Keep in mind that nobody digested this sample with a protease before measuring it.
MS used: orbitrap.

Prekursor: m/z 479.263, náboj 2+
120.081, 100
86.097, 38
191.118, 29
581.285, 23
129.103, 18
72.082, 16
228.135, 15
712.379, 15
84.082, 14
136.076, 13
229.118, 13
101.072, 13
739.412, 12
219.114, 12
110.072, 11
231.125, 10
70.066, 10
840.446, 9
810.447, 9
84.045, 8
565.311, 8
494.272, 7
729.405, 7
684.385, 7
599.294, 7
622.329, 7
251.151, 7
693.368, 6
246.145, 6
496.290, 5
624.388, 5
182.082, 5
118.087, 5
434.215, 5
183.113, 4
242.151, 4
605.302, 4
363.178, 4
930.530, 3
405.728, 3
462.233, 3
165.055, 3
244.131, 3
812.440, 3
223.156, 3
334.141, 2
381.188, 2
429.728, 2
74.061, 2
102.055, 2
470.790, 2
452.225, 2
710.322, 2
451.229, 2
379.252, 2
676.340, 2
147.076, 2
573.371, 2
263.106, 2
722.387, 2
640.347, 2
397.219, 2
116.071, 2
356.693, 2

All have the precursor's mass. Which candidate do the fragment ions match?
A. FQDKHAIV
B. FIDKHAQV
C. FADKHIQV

Answer C: FADKHIQV. Ion matches (b and y): 4 for A, 7 for B and 14 for C.

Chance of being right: 99%
Fragment ions:
72.082 → imm. V
84.045 → imm. Q-NH3
84.082 → imm. K-NH3
86.097 → imm. L/I
101.072 → imm. Q
110.072 → imm. H
118.087 → y1
120.081 → imm. F
191.118 → a2
219.114 → b2
223.156 → internal-HI-CO
228.135 → y2-H2O
229.118 → y2-NH3
242.151 → internal-IQ
244.131 → internal-DK
246.145 → y2
251.151 → internal-HI
334.141 → b3
356.693 → b6 2+
381.188 → internal-DKH
397.219 → y7-NH3 2+
405.728 → y7 2+
452.225 → internal-ADKH
462.233 → b4
494.272 → internal-DKHI
496.290 → y4
581.285 → b5-H2O
599.294 → b5
624.388 → y5
684.385 → a6
712.379 → b6
722.387 → y6-NH3
739.412 → y6
810.447 → y7
812.440 → a7
840.446 → b7